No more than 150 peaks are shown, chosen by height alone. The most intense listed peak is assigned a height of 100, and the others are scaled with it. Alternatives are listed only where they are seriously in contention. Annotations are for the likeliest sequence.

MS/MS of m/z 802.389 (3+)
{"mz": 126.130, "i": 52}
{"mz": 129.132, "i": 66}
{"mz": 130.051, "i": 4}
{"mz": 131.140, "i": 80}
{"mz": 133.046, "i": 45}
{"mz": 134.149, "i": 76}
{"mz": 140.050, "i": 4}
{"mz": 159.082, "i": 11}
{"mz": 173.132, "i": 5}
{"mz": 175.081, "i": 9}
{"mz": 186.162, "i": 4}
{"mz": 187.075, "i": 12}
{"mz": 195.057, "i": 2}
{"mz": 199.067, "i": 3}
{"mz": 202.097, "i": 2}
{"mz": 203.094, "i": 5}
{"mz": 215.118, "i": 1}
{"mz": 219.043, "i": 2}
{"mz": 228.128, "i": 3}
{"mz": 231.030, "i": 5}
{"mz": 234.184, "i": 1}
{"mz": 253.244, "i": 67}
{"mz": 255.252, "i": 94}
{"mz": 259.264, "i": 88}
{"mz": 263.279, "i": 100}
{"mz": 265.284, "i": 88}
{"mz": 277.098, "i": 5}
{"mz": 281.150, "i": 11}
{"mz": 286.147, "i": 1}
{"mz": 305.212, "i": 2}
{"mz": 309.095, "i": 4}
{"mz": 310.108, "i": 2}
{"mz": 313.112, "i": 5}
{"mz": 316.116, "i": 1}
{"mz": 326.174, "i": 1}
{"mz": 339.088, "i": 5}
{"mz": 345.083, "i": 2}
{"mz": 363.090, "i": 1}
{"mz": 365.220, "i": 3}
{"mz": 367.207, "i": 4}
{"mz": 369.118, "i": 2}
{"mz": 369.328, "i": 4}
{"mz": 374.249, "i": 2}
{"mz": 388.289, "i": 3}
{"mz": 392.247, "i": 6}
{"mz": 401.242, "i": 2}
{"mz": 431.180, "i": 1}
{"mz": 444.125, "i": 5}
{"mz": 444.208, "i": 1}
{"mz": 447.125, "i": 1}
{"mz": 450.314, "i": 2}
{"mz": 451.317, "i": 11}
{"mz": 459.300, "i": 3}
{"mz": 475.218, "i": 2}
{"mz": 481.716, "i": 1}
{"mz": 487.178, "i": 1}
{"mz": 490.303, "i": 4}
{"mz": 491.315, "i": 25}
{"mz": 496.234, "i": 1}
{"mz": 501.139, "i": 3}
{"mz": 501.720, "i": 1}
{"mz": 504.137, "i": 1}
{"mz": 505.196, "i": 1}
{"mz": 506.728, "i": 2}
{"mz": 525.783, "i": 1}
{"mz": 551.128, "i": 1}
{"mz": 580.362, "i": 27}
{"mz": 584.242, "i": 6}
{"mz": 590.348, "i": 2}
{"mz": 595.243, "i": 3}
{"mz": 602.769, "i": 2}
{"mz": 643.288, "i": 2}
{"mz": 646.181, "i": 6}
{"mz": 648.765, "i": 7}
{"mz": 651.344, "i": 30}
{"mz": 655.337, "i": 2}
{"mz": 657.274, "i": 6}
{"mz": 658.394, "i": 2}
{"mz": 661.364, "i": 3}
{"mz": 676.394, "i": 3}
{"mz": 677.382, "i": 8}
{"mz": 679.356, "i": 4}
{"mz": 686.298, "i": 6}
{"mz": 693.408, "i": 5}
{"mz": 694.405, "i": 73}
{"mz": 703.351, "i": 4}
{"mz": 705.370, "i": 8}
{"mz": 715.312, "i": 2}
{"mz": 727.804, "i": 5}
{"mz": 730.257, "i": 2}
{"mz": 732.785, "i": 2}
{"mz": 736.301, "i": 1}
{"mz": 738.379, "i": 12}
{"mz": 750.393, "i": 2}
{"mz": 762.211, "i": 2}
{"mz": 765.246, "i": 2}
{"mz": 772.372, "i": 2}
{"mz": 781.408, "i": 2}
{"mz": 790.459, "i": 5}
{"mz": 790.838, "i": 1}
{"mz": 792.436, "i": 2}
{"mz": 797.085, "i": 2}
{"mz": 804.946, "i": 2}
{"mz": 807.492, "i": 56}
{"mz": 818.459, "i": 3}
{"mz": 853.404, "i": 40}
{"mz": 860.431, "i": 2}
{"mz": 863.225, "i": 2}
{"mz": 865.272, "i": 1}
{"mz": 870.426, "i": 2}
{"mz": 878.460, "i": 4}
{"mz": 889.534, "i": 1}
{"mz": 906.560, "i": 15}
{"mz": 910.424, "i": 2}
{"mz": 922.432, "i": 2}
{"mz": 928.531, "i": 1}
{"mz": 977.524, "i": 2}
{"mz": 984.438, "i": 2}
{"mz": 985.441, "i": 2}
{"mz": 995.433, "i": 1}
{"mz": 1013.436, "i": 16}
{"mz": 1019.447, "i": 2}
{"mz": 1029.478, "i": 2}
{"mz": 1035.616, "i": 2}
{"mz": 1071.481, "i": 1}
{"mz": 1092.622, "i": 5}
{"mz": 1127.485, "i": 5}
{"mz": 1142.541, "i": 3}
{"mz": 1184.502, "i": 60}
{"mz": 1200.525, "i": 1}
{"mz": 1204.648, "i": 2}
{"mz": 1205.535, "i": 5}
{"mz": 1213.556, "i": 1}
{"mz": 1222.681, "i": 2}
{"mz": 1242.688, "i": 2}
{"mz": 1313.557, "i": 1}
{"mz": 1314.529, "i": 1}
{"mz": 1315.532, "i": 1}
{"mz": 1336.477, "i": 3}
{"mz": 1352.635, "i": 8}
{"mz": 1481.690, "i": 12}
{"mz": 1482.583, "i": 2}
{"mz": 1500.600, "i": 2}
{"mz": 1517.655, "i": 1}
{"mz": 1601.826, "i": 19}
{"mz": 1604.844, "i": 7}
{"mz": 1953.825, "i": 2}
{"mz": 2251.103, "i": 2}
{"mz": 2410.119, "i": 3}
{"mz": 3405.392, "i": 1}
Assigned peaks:
reporter: 126.130
reporter: 129.132
reporter: 131.140
reporter: 134.149
whole tag: 305.212
internal EGE: 316.116
b1: 392.247
y1: 451.317
b2: 491.315
y2: 580.362
b3: 651.344
y3-H2O: 676.394
y3-NH3: 677.382
y3: 694.405
b4: 738.379
y4-NH3: 790.459
y4: 807.492
b5: 853.404
y5-NH3: 889.534
y5: 906.560
a6: 985.441
b6-H2O: 995.433
b6: 1013.436
y7: 1092.622
b7: 1127.485
b8: 1184.502
y8-NH3: 1204.648
b11-NH3: 1482.583
Peptide: [+304.2071]-SVC[+57.0215]SDC[+57.0215]NGEGEVINEK[+304.2071], probability 0.99
Mods: a TMTpro tag on the N-terminus, carbamidomethylation on C3, carbamidomethylation on C6 and a TMTpro tag on K16 | Molecular formula: C85[13C]14H163N23[15N]4O37S2

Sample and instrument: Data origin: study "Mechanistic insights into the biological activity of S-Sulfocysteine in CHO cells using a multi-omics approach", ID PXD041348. Sample origin: Cricetulus griseus. Conditions of this sample: run type: fraction series; strain: CHO-K1 GS; material: cells; extract: tryptic peptides, high pH reversed-phase fraction; fraction: fraction 1. The protein sample was treated with trypsin for digestion. The experiment used timsTOF Pro as its mass spectrometer.